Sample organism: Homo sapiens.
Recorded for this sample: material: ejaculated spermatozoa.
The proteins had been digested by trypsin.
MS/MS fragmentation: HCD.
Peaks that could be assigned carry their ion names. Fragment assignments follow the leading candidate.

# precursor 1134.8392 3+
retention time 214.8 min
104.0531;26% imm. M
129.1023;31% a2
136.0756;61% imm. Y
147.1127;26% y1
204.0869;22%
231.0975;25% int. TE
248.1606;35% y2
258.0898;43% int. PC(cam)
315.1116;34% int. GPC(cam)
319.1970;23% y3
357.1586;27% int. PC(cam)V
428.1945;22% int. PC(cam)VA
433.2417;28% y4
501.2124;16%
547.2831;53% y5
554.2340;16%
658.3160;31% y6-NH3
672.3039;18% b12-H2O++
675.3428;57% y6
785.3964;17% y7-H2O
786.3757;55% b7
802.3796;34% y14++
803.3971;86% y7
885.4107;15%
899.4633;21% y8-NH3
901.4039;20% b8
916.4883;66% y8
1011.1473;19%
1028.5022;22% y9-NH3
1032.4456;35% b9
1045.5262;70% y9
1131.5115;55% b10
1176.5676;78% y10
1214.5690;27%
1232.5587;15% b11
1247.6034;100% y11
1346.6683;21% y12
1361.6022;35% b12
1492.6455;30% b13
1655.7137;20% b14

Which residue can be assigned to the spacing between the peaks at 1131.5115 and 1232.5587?
A gap of 101.0472 fits threonine (T), residue mass 101.0477.

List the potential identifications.
GVVTEYHDMVTEMYSGPC(cam)VAMEIQQNNATK (99%)

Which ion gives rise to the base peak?
That's y11 at m/z 1247.6034, in other words the last 11 residues (AMEIQQNNATK), charge 1+.

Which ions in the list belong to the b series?
b7, b8, b9, b10, b11, b12, b13 and b14.

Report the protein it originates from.
Nucleoside diphosphate kinase homolog 7 (NME7, Q9Y5B8), residues 290 to 319.

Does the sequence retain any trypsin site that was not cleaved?
None present.